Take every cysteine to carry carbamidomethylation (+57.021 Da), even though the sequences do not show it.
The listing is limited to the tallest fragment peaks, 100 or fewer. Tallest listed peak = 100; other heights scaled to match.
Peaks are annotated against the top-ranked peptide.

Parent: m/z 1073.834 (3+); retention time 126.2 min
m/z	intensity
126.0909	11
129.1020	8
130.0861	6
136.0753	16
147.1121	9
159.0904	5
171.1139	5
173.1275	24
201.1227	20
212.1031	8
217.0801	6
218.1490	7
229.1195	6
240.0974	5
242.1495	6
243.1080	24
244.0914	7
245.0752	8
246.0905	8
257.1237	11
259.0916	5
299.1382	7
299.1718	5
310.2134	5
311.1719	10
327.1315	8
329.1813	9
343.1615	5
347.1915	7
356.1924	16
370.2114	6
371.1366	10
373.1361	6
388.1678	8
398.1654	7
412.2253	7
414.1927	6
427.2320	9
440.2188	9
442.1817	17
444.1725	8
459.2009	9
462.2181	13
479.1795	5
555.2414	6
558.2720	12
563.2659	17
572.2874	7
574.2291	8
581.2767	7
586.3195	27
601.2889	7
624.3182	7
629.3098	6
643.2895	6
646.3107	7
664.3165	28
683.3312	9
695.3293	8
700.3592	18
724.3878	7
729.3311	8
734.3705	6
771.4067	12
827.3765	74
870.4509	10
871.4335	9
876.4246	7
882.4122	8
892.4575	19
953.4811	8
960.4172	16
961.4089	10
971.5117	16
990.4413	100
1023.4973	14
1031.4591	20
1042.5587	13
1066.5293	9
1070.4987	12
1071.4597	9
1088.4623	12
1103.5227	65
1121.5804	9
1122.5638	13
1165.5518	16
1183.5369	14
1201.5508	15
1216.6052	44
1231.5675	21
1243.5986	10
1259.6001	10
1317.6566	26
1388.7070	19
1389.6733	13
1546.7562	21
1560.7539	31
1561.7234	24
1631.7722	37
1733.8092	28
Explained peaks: y1 at 147.1121, y2 at 218.1490, y3 at 347.1915, y4 at 462.2181, y5 at 563.2659, y6 at 664.3165, y7 at 827.3765, y7 2+ at 414.1927, y8 at 990.4413, y9 at 1103.5227, y10 at 1216.6052, y11 at 1317.6566, y12 at 1388.7070, y14 at 1560.7539, y15 at 1631.7722, y19 2+ at 1066.5293, b4 at 388.1678, b5 at 459.2009, b6 at 574.2291, b10 at 960.4172, b11 at 1031.4591, b12 at 1088.4623, b13 at 1201.5508, y1-H2O at 129.1020, y1-NH3 at 130.0861, y2-NH3 at 201.1227, y3-H2O at 329.1813, y6-H2O at 646.3107, b4-NH3 at 371.1366, b5-NH3 at 442.1817, b13-H2O at 1183.5369, int GL at 171.1139, int DT at 217.0801, int LQ at 242.1495, int AGD at 244.0914, int DE at 245.0752, int MN at 246.0905, int QQ at 257.1237, int YY-CO at 299.1382, int GLQ at 299.1718, int YY at 327.1315, int LQQ at 370.2114, int GLQQ at 427.2320, int LYY at 440.2188, immonium Y at 136.0753
Best candidate: AAMNADTDGLAGLQQMAGDATLLYYTTDEAK, 0.98
Modifications: none | Chemical formula: C136H215N35O51S2 | Calculated monoisotopic mass: 3218.4748 Da | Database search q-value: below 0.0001 | Source protein: 1,4-dihydroxy-2-naphthoyl-CoA synthase (menB, Q99V48) | Protein positions: 222-252 | Protein's organism: Staphylococcus aureus | Residues whose order the peaks leave open: A1-N4, T7-L10, Q14-M16, G18-D19

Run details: The sample was sourced from Staphylococcus aureus. Digestion: trypsin. Measurements were performed with Orbitrap Fusion Lumos as the instrument.